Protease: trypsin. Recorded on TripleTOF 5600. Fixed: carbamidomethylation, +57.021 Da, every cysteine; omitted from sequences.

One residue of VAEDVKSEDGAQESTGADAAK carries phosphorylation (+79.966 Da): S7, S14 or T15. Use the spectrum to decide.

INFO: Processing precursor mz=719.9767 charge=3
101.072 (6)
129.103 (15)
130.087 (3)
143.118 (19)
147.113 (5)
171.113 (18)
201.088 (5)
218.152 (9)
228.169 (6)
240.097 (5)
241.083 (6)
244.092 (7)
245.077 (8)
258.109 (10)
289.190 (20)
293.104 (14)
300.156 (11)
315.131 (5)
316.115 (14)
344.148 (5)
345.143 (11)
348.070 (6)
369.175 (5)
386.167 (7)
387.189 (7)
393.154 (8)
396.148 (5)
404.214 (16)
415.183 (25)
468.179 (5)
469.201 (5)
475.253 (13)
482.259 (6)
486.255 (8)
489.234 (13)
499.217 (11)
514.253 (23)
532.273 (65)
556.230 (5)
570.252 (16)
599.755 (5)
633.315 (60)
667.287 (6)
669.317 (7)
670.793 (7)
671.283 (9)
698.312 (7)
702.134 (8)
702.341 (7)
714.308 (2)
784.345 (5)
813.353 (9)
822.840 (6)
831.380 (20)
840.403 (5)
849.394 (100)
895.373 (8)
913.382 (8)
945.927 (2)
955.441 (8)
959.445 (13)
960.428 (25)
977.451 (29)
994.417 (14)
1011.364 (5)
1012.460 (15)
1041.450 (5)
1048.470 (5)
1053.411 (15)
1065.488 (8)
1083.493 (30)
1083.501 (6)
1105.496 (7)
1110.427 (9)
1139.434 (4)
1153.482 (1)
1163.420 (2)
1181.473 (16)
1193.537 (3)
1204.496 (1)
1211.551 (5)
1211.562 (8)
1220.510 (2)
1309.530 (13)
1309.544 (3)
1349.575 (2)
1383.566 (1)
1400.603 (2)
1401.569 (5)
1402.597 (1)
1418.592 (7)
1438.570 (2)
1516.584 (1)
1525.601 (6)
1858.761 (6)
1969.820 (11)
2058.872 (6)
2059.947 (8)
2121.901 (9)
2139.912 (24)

The position is S7, as in VAEDVKS[Phospho]EDGAQESTGADAAK. The ion evidence from y9 at 849.394, y10 at 977.451 and b11 at 1181.473 matches a modified S7 and not a modification on S14. The modification must be on S7, not on T15, to fit y7 at 633.315, y9 at 849.394 and y10 at 977.451.

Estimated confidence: 99%
Ions assigned: 849.394 = y9, 532.273 = y6, 633.315 = y7, 1083.493 = b11-98, 977.451 = y10, 415.183 = b4, 960.428 = y10-17, 514.253 = b5, 289.190 = y3, 831.380 = y9-18, 143.118 = a2, 171.113 = b2, 404.214 = y4, 1181.473 = b11, 129.103 = y1-18, 1053.411 = b9, 1012.460 = b10-98, 994.417 = y19^2, 316.115 = AED internal, 475.253 = y5, 1309.530 = b12, 959.445 = y10-18, 489.234 = y10^2, 300.156 = b3, 1969.820 = y19-18, 345.143 = QES internal, 258.109 = QE internal, 218.152 = y2, 1110.427 = b10, 245.077 = ED internal, 955.441 = b9-98, 486.255 = a5, 1105.496 = y12, 387.189 = y4-17, 1418.592 = y15-98, 386.167 = GAQE internal, 244.092 = DGA internal, 702.341 = y8-18, 670.793 = b13-98^2, 2058.872 = y20, 822.840 = y16^2, 1858.761 = y18, 101.072 = immonium Q, 1525.601 = b14, 228.169 = VK internal, 1211.551 = b12-98, 147.113 = y1, 315.131 = GADA internal, 201.088 = AE internal, 840.403 = b8-98, 240.097 = QE-18 internal, 130.087 = y1-17, 1438.570 = b13, 1349.575 = y14, 714.308 = parent-17^3, 1153.482 = a11, 1516.584 = y15